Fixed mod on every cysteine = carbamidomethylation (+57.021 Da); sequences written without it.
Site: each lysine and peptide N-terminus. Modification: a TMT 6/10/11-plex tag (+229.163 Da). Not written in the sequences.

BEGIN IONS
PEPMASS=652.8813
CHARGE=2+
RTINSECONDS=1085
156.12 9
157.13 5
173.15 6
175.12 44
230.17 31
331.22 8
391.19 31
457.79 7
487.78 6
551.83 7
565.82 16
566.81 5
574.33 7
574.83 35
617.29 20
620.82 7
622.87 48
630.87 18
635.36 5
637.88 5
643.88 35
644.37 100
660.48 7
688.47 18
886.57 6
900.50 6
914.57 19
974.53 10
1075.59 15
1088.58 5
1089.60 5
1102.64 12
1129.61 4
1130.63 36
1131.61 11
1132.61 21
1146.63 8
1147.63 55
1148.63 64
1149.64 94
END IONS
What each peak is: 175.12: y1 | 391.19: y3 | 617.29: y5 | 974.53: y6 | 487.78: y6(2+) | 331.22: b1 | 688.47: b2 | 914.57: b4 | 457.79: b4(2+) | 565.82: b6(2+) | 660.48: a2 | 886.57: a4 | 643.88: p-H2O(2+) | 644.37: p-NH3(2+) | 230.17: tag ion
Plausible peptides:
  TKPESER 80%
  something else 20%
Measured neutral mass: 1303.748 Da

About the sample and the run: Organism of origin: Homo sapiens. Sample conditions: material: cultured cells. Digestion was done with trypsin. The spectra come from Orbitrap Fusion Lumos, and fragmentation was by HCD.